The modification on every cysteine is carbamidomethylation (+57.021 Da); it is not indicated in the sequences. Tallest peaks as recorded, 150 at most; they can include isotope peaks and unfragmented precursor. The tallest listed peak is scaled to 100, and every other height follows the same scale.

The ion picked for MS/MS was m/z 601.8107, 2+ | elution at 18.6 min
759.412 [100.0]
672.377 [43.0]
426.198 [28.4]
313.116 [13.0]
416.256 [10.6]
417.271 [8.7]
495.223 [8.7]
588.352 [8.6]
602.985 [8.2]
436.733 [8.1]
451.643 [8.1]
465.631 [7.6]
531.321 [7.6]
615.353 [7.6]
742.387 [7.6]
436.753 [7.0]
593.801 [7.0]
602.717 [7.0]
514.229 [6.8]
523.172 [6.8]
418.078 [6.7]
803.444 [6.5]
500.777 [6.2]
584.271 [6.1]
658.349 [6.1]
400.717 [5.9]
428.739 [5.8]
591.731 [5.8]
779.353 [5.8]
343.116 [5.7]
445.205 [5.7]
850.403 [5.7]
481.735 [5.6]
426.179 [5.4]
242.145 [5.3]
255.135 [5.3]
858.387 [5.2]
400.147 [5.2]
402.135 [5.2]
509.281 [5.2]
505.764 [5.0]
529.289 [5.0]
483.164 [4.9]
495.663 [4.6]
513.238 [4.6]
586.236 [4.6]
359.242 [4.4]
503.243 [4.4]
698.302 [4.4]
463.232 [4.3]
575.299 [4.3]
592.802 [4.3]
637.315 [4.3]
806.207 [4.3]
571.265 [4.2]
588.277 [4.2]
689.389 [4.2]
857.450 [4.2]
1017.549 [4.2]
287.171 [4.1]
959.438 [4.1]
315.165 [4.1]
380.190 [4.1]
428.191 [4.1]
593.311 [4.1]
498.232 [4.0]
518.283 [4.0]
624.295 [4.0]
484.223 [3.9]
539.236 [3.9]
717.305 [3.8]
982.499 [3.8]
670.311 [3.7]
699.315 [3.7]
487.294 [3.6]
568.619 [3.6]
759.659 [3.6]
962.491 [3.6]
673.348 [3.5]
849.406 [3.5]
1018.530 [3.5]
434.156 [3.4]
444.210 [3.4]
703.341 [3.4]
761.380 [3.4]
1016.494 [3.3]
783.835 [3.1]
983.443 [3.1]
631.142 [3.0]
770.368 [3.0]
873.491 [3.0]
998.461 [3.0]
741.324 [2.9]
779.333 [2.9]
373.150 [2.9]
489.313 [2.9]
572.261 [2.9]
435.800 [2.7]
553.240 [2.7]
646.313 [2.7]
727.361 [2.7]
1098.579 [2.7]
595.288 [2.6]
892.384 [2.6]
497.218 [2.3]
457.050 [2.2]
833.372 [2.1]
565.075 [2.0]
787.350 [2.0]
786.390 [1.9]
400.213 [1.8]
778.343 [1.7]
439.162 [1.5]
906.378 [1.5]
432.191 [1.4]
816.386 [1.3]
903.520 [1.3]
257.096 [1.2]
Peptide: EGSGLSGQAGAIR - high, 99%
Modifications: none
Elemental formula: C48H83N17O19
Precursor mass error: +1.4 ppm
Protein match: Small ribosomal subunit protein uS9 (rpsI, B8H554)
Position in protein: 95-107
Organism: Caulobacter vibrioides
Specificity: one end was not made by the enzyme
Assigned peaks: 359.242: y3+, 416.256: y4+, 487.294: y5+, 615.353: y6+, 672.377: y7+, 759.412: y8+, 436.753: y9++, 444.210: b5+, 787.350: b9+, 742.387: y8-NH3+, 313.116: b4-H2O+, 426.198: b5-H2O+, 513.238: b6-H2O+, 698.302: b8-H2O+, 592.802: prec-H2O++, 315.165: internal GSGL

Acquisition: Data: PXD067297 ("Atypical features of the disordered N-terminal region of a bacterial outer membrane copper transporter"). Taxonomy: Caulobacter vibrioides NA1000. Recorded for this sample: strain: NA1000; medium: PYE. Enzyme: trypsin. For these measurements the instrument was timsTOF Pro.